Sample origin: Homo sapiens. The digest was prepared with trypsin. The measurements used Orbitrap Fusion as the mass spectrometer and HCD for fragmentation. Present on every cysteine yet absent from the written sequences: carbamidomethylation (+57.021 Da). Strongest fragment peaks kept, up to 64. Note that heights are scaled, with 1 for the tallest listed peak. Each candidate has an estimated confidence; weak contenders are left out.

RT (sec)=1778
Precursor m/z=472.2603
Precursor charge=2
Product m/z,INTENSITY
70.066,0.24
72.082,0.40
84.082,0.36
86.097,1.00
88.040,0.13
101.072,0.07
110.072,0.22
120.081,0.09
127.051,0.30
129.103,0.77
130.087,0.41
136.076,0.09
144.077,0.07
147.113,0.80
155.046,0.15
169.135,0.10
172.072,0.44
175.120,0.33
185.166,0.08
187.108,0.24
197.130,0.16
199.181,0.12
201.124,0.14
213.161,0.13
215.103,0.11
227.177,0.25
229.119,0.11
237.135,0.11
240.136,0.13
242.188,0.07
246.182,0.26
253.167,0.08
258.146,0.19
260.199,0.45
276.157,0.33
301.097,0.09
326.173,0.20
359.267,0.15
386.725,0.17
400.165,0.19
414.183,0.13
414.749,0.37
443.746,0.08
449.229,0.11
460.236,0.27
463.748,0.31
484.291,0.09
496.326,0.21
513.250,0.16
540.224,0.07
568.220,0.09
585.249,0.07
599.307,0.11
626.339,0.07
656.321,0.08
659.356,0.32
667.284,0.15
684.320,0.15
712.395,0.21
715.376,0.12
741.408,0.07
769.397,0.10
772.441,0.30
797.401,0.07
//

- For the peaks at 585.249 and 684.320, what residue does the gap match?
  That is a gap of 99.071, so it matches valine (V) (residue mass 99.068).

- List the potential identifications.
  GNLM(diox)HVLK [90%]

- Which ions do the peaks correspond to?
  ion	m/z
y1+	147.113
y2+	260.199
y3+	359.267
y4+	496.326
y5+	659.356
y6+	772.441
y6++	386.725
y7++	443.746
b2+	172.072
b5+	585.249
b6+	684.320
b7+	797.401
y1-H2O+	129.103
y1-NH3+	130.087
y2-H2O+	242.188
b2-NH3+	155.046
b5-NH3+	568.220
b6-NH3+	667.284
a2+	144.077
a6+	656.321
prec-NH3++	463.748
internal VL-CO	185.166
internal VL	213.161
internal HV	237.135
internal M(diox)H	301.097
internal M(diox)HV	400.165
internal LM(diox)H	414.183
internal LM(diox)HV	513.250
immonium V	72.082
immonium K-NH3	84.082
immonium L/I	86.097
immonium H	110.072

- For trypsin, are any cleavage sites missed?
  None present.

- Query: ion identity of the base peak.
  m/z 86.097 represents immonium L/I, namely the immonium ion of leucine or isoleucine.

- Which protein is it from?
  Receptor-interacting serine/threonine-protein kinase 1 (RIPK1, Q13546), residues 98 to 105.